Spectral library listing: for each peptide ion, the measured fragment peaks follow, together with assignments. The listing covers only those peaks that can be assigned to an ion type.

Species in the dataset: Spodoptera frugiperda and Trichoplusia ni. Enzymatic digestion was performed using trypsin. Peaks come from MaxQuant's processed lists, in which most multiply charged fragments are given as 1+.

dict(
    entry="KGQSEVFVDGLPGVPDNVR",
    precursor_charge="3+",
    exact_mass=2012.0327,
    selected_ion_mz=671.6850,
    masses=[120.081,155.082,175.119,254.150,388.231,530.256,583.282,600.311,629.326,699.377,756.402,758.390,759.375,776.397,853.454,875.461,972.475,990.492,1029.495,1047.511,1132.603,1160.599],
    heights=[3.13,11.69,3.05,8.85,7.14,1.70,2.14,57.57,9.70,3.20,14.10,1.74,1.79,10.36,100.00,6.92,1.55,1.88,3.28,32.81,4.49,19.90],
    annotation=["Imm-F","PG internal","y1","PGV internal","y3","b5","y5-NH3","y5","b6","y6","y7","b7-H2O","b7-NH3","b7","y8","b8","b9-H2O","b9","b10-H2O","b10","a11","b11"]
)
Confidence in the match: 99%

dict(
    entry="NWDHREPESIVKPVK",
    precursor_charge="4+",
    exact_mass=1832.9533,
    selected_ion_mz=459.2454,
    masses=[129.103,130.087,147.113,159.092,228.171,246.182,273.135,284.103,325.224,343.235,471.331,570.397,623.784,770.518,1047.434,1064.462,1134.456,1151.491,1418.814,1533.837],
    heights=[100.00,27.69,38.26,23.03,8.10,10.68,22.39,8.42,17.46,84.47,19.75,21.14,8.48,10.08,20.09,15.05,19.74,31.84,30.22,25.83],
    annotation=["y1-H2O","y1-NH3","y1","Imm-W","y2-H2O","y2","a2","b2-NH3","y3-H2O","y3","y4","y5","b10-H2O^2+","y7","b8-NH3","b8","b9-NH3","b9","y12","y13"]
)
Confidence in the match: 99%

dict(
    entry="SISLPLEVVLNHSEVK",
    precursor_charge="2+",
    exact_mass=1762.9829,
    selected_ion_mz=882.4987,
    masses=[130.086,147.113,173.129,183.149,201.123,211.144,246.182,270.144,288.157,340.187,342.201,439.255,599.316,713.362,826.440,925.508,926.519,1024.580,1153.620,1266.702,1363.761],
    heights=[2.02,3.13,19.53,3.14,16.94,6.70,2.48,29.49,21.59,9.24,2.24,6.24,4.22,7.72,11.33,6.57,7.75,20.43,12.61,2.59,100.00],
    annotation=["y1-NH3","y1","a2","LP-CO internal","b2","LP internal","y2","b3-H2O","b3","PLE internal","LEV internal","PLEV internal","y5","y6","y7","y8","y8 isotope","y9","y10","y11","y12"]
)
Confidence in the match: 99%

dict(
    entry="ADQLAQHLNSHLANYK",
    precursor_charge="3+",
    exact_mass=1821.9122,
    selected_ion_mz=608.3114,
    masses=[129.102,130.086,136.076,147.113,159.077,187.071,223.155,244.093,251.150,310.176,315.130,357.175,424.220,495.254,689.847,810.426,876.441,946.477,1059.570,1196.623,1306.666,1395.722,1508.801,1618.831],
    heights=[48.10,29.87,9.88,44.14,12.09,34.87,27.28,15.08,42.43,16.08,42.43,9.15,13.26,13.86,10.85,39.09,11.02,53.84,29.98,100.00,44.18,90.13,87.26,30.63],
    annotation=["y1-H2O","y1-NH3","Imm-Y","y1","a2","b2","HL-CO internal","DQ internal","HL internal","y2","b3","DQL internal","y3","y4","y12-NH3^2+","y14-NH3^2+","y15^2+","y8","y9","y10","y11-H2O","y12","y13","y14-H2O"]
)
Confidence in the match: 99%